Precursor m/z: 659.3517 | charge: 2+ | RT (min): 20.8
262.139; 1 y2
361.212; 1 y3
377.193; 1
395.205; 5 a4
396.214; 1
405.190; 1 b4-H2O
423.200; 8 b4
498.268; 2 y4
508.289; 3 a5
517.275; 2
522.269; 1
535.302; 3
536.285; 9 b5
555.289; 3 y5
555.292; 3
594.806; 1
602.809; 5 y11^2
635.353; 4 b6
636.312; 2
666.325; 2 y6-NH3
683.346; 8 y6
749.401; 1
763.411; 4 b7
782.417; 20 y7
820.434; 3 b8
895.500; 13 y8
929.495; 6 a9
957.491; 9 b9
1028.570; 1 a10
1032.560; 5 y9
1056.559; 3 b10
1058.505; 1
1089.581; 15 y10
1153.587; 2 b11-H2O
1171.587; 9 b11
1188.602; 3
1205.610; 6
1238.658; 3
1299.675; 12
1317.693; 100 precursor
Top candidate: LDGHIVQGHVDK, high, 99%
Molecular formula: C57H92N18O18
Theoretical neutral mass: 1316.6837 Da
Precursor mass error: +3.9 ppm
Bond coverage: 11 of 11

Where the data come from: Species of origin: Chryseobacterium nematophagum. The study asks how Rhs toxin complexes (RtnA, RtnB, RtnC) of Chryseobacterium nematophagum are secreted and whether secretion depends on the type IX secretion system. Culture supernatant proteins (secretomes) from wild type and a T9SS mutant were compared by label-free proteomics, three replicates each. Experimental condition: material: culture supernatant (secreted proteins); time: overnight culture; extract: TCA precipitation. Protease used: trypsin. Mass spectrometer: timsTOF HT.